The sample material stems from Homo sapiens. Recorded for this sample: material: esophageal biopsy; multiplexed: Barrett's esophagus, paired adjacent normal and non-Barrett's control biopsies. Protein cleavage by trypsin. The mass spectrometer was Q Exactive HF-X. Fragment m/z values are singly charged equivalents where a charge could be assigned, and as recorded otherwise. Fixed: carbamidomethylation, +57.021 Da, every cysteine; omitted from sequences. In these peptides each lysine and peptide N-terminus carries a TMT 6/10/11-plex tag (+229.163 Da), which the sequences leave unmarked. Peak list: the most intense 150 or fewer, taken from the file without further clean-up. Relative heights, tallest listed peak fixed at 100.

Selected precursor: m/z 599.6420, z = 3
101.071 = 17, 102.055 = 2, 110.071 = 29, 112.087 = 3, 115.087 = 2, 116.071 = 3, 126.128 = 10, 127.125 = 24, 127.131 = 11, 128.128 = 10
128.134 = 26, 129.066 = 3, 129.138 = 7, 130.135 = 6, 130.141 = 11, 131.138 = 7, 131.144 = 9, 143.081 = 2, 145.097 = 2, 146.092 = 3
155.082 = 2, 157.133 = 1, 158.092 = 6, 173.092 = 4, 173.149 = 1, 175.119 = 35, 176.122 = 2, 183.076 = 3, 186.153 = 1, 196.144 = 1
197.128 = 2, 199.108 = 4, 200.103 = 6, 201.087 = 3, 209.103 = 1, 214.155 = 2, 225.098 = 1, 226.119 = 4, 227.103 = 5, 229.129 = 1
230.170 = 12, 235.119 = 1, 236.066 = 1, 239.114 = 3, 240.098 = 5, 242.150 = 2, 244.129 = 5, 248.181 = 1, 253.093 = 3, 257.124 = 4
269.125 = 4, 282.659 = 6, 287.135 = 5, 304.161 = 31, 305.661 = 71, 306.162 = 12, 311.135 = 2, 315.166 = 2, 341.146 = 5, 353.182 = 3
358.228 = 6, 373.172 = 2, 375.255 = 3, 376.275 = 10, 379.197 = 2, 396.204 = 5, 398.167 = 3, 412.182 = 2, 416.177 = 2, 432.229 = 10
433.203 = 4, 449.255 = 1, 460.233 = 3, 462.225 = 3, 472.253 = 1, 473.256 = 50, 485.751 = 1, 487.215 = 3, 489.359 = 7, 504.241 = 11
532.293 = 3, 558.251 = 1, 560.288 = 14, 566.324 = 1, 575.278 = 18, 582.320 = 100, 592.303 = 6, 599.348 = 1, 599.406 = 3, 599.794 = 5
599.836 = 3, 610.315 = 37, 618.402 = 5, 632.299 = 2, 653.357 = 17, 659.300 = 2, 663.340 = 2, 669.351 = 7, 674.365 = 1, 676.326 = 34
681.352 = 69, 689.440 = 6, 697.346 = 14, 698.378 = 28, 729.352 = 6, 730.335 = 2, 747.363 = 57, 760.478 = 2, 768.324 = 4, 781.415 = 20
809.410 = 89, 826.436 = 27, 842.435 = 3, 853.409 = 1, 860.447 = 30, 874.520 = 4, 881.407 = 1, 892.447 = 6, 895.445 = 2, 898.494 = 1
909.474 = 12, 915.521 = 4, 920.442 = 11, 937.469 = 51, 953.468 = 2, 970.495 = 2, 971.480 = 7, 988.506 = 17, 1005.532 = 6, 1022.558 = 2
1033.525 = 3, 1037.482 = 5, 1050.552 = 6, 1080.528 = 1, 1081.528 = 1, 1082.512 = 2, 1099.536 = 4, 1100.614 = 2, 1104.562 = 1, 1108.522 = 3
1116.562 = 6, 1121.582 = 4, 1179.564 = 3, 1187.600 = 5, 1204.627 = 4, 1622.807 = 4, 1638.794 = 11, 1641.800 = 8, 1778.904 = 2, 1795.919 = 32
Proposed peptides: {"QDHAQQLATAAEER": "99%"}
PTMs: only the fixed ones; Calculated monoisotopic mass: 1795.9016 Da; Bond coverage: 13 of 13; Protein match: Nuclear mitotic apparatus protein 1 (NUMA1, Q14980); Protein's organism: Homo sapiens; Precursor neutral mass: 1795.904 Da; Residues whose order the peaks leave open: none
Fragment matches: 101.071 -> Imm-Q; 102.055 -> Imm-E; 110.071 -> Imm-H; 112.087 -> Imm-R-NH3; 115.087 -> internal-AA-CO; 126.128 -> reporter ion; 127.125 -> reporter ion; 127.131 -> reporter ion; 128.128 -> reporter ion; 128.134 -> reporter ion; 129.138 -> reporter ion; 130.135 -> reporter ion; 130.141 -> reporter ion; 131.138 -> reporter ion; 131.144 -> reporter ion; 143.081 -> internal-AA; 145.097 -> internal-AT-CO; 155.082 -> internal-AT-H2O; 158.092 -> y(1)-NH3; 173.092 -> internal-AT; 175.119 -> y(1); 176.122 -> y(1) isotope; 183.076 -> internal-AE-H2O; 200.103 -> internal-AQ; 201.087 -> internal-AE; 209.103 -> internal-HA; 214.155 -> internal-QL-CO; 225.098 -> internal-DH-CO; 226.119 -> internal-ATA-H2O; 229.129 -> internal-QQ-CO; 230.170 -> whole tag; 242.150 -> internal-QL; 244.129 -> internal-ATA; 253.093 -> internal-DH; 257.124 -> internal-QQ; 287.135 -> y(2)-NH3; 304.161 -> y(2); 305.661 -> b(3)^2; 306.162 -> b(3)^2 isotope; 315.166 -> internal-ATAA; 358.228 -> b(1); 373.172 -> internal-TAAE; 396.204 -> b(5)-H2O^2; 416.177 -> y(3)-NH3; 433.203 -> y(3); 460.233 -> b(6)-H2O^2; 473.256 -> b(2); 485.751 -> y(9)-H2O^2; 487.215 -> y(4)-NH3; 504.241 -> y(4); 558.251 -> y(5)-NH3; 575.278 -> y(5); 582.320 -> a(3); 592.303 -> b(3)-H2O; 610.315 -> b(3); 653.357 -> a(4); 659.300 -> y(6)-NH3; 663.340 -> b(4)-H2O; 676.326 -> y(6); 681.352 -> b(4); 729.352 -> y(7)-H2O; 730.335 -> y(7)-NH3; 747.363 -> y(7); 781.415 -> a(5); 809.410 -> b(5); 842.435 -> y(8)-H2O; 860.447 -> y(8); 909.474 -> a(6); 920.442 -> b(6)-NH3; 937.469 -> b(6); 970.495 -> y(9)-H2O; 971.480 -> y(9)-NH3; 988.506 -> y(9); 1022.558 -> a(7); 1033.525 -> b(7)-NH3; 1050.552 -> b(7); 1099.536 -> y(10)-NH3; 1104.562 -> b(8)-NH3; 1116.562 -> y(10); 1121.582 -> b(8); 1187.600 -> y(11); 1204.627 -> b(9)-H2O; 1622.807 -> b(13)